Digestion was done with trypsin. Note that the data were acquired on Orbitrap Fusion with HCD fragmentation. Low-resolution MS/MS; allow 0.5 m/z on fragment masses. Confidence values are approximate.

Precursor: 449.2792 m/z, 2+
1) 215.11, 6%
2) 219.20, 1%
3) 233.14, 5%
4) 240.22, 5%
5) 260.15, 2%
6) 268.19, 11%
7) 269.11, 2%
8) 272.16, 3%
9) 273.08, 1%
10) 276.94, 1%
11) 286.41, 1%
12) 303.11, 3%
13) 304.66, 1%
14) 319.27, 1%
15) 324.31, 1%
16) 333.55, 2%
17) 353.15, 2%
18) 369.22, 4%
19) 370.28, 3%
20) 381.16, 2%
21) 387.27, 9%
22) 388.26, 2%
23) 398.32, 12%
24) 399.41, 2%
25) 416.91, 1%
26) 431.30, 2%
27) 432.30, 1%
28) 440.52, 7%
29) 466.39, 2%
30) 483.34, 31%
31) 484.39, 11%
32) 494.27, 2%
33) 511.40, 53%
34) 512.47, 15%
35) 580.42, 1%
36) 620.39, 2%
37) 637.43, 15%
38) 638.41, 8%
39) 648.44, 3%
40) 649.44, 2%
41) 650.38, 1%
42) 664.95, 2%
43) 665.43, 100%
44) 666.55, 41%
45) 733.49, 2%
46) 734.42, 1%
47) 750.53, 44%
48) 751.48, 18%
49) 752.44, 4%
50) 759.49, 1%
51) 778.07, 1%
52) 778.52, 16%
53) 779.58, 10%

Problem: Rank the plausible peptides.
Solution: RLGALPGLT, secure, 99%

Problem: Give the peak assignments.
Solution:
b7 665.43
b5 511.40
a8 750.53
b7 iso1 666.55
b8 778.52
b5 iso1 512.47
a7 637.43
b4 398.32
y4 387.27
precursor-H2O²⁺ 440.52
y2-H2O 215.11
y2 233.14
y4-H2O 369.22
b7-NH3 648.44
y3-H2O 272.16
b5-NH3 494.27
b4 iso1 399.41
b4-NH3 381.16
y4 iso1 388.26
b7-NH3 iso1 649.44

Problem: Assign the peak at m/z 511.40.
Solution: The ion observed at m/z 511.40 is b5. It represents the first 5 residues (RLGAL), charge 1+.